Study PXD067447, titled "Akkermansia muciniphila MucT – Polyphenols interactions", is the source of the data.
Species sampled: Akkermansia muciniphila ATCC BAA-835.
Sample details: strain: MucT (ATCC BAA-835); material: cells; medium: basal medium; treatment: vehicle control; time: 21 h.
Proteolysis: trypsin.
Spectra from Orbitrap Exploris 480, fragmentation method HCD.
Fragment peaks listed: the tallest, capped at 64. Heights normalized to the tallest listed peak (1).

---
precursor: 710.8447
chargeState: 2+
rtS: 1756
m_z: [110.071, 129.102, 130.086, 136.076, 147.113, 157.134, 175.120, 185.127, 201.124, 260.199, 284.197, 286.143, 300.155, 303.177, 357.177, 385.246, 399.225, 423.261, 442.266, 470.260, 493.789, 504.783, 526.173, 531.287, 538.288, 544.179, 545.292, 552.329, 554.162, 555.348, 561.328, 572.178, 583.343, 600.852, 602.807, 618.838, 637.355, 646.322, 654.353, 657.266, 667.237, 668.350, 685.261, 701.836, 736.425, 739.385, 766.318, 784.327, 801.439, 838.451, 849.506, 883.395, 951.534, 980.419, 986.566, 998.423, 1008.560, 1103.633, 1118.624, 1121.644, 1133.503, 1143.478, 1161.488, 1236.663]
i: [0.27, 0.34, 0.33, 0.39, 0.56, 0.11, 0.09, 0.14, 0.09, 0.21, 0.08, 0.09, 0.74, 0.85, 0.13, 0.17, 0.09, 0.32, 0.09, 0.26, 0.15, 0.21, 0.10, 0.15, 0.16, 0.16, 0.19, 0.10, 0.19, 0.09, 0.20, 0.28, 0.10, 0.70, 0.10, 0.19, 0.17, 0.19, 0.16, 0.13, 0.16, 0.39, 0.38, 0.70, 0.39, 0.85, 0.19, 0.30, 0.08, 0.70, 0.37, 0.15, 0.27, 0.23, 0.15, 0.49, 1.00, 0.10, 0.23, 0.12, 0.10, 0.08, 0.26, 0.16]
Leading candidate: ESDCHLVVDYLK [99%]
Calculated mass: 1419.6704 Da | Precursor mass error: +3.1 ppm | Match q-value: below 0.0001 | From protein: Aminoglycoside phosphotransferase domain-containing protein (Amuc_0030, B2UL88) | Residues: 195-206 | Protein's organism: Akkermansia muciniphila | Residues the ladder does not order: none
Peak assignments: 147.113 = y1 +K, 260.199 = y2 +L, 423.261 = y3 +Y, 538.288 = y4 +D, 637.355 = y5 +V, 736.425 = y6 +V, 849.506 = y7 +L, 986.566 = y8 +H, 493.789 = y8++, 545.292 = y9++ +C, 602.807 = y10++ +D, 646.322 = y11++ +S, 572.178 = b5, 685.261 = b6 +L, 784.327 = b7 +V, 883.395 = b8 +V, 998.423 = b9 +D, 1161.488 = b10 +Y, 129.102 = y1-H2O, 130.086 = y1-NH3, 554.162 = b5-H2O, 766.318 = b7-H2O, 980.419 = b9-H2O, 1143.478 = b10-H2O, 544.179 = a5, 657.266 = a6, 701.836 = prec-H2O++, 110.071 = immonium H, 136.076 = immonium Y
Probably co-isolated: LADIGLVAHLDQR, 2+, precursor 710.90. Ions: 175.120 = y1, 185.127 = b2, 300.155 = b3, 303.177 = y2, 470.260 = b5, 531.287 = y4, 583.343 = b6, 668.350 = y5, 739.385 = y6, 838.451 = y7, 951.534 = y8, 1008.560 = y9, 1118.624 = b11, 1121.644 = y10, 1236.663 = y11